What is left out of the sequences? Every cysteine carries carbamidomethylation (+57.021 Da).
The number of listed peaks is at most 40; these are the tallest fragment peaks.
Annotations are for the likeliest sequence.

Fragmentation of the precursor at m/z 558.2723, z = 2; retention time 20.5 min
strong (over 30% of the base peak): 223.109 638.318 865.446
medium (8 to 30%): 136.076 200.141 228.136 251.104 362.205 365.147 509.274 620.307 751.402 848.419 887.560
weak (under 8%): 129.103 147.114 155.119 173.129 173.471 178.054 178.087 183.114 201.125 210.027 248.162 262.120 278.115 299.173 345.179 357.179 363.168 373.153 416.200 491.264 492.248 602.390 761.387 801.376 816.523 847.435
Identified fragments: 223.109 = a2; 865.446 = y7; 638.318 = y5; 509.274 = y4; 751.402 = y6; 251.104 = b2; 136.076 = imm Y; 848.419 = y7-NH3; 362.205 = y3; 365.147 = b3; 620.307 = y5-H2O; 248.162 = y2; 129.103 = y1-H2O; 357.179 = int(NIE); 147.114 = y1; 278.115 = int(YN); 345.179 = y3-NH3; 847.435 = y7-H2O; 492.248 = y4-NH3; 491.264 = y4-H2O; 363.168 = int(FNT); 262.120 = int(FN)
Rank 1: SYNIEFNTK (prob. 0.99)
PTMs: none; Calculated monoisotopic mass: 1114.5295 Da; Mass error: +0.5 ppm; Matched intensity: 76%; Backbone bonds with an ion: 7 of 8; Protein's organism: Kuenenia stuttgartiensis; Measured neutral mass: 1114.530 Da
Probable second peptide in the scan: NLATIDVLKK (2+), giving 228.136 = b2; 299.173 = b3; 602.390 = y5; 816.523 = y7; 887.560 = y8

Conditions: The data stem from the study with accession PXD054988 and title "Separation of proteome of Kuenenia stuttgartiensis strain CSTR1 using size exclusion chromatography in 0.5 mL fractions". This one is from Candidatus Kuenenia stuttgartensis. Recorded for this sample: run type: fraction series; strain: CSTR1; material: cell extract; extract: size exclusion fraction F18 (0.5 mL); fraction: F18. The peptides come from proteins digested with trypsin. Acquired on Orbitrap Fusion with HCD.